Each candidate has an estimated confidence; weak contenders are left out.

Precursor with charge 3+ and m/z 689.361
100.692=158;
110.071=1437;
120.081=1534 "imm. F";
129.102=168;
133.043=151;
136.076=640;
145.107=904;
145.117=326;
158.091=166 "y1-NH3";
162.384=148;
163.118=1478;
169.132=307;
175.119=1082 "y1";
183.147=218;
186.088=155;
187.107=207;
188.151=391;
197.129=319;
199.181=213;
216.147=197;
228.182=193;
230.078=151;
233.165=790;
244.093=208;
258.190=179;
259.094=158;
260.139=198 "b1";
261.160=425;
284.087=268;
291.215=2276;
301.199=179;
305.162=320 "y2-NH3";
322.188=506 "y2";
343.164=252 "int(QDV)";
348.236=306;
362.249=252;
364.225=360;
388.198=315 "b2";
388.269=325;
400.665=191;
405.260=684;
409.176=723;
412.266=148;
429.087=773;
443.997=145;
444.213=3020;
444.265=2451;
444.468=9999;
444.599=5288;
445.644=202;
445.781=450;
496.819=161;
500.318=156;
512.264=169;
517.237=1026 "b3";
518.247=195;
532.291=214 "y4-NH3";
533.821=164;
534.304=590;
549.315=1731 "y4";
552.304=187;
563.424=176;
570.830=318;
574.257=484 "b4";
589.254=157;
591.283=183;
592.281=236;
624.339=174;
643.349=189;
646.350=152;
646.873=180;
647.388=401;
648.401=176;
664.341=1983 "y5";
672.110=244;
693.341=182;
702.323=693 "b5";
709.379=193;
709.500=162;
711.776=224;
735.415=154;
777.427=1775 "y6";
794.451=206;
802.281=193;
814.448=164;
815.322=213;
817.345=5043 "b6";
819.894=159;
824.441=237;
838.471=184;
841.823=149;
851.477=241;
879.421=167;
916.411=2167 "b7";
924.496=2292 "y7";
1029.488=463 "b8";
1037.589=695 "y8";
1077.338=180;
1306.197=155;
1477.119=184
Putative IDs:
- (+144.10)-DQEGQDVLLFIDNIFR (confident)
Modifications: an iTRAQ 4-plex tag on the N-terminus
Bonds covered: 14 of 15
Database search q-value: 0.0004
Protein match: ATP synthase F(1) complex subunit beta, mitochondrial (ATP5F1B, P06576)
Organism: Homo sapiens
Order not shown by the fragments: N13-I14

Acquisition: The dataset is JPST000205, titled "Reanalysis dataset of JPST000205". This sample is of Homo sapiens origin. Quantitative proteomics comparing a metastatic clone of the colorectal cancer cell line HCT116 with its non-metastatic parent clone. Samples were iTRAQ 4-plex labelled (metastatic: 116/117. Recorded for this sample: strain: HCT116; material: cells; health: colorectal cancer; itraq mix: metastatic clone (116, 117) vs non-metastatic parent clone (114, 115). The digestion used trypsin. Tandem mass spectra were obtained on LTQ Orbitrap Velos.